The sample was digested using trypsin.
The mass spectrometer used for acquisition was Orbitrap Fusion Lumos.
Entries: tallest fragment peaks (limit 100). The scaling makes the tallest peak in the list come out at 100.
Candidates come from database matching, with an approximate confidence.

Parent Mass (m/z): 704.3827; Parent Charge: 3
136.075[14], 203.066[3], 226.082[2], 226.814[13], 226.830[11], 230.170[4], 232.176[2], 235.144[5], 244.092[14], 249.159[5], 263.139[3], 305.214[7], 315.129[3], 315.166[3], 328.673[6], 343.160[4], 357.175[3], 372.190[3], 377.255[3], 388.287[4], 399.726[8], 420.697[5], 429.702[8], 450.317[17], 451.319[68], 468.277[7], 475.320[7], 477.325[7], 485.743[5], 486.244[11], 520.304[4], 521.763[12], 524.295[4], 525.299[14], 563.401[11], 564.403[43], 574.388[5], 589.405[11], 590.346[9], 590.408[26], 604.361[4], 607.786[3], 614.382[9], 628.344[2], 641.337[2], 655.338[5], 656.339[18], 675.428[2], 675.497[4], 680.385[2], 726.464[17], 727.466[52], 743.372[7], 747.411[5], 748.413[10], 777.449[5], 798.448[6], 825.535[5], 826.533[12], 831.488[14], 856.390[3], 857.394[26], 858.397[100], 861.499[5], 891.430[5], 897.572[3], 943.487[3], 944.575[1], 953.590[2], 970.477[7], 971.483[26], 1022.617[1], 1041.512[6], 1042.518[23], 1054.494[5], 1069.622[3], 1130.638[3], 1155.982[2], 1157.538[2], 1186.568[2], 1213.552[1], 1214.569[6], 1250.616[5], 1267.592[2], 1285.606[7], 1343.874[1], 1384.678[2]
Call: (tmtpro)-YGMSDLAN(deam)GAVYIK(tmtpro)
Chance of being right: 98%
Close rivals: none close
PTMs: a TMTpro tag on the N-terminus, deamidation on N8 and a TMTpro tag on K14
Elemental formula: C83[13C]14H153N17[15N]4O28S
Intensity explained: 55%
Cleavages seen: 13 of 13
Annotation:
  451.319 y1 +K(tmtpro)
  564.403 y2 +I
  727.466 y3 +Y
  826.533 y4 +V
  897.572 y5 +A
  1069.622 y7 +N(deam)G
  468.277 b1 +(tmtpro)-Y
  525.299 b2 +G
  656.339 b3 +M
  743.372 b4 +S
  858.397 b5 +D
  971.483 b6 +L
  1042.518 b7 +A
  1157.538 b8 +N(deam)
  1214.569 b9 +G
  1285.606 b10 +A
  1384.678 b11 +V
  1267.592 b10-H2O
  628.344 a3
  943.487 a6
  1186.568 a9
  203.066 int. SD
  235.144 int. VY-CO
  244.092 int. AN(deam)G
  263.139 int. VY
  315.129 int. AN(deam)GA
  343.160 int. N(deam)GAV
  357.175 int. LAN(deam)G
  136.075 Imm-Y
  305.214 cleaved tag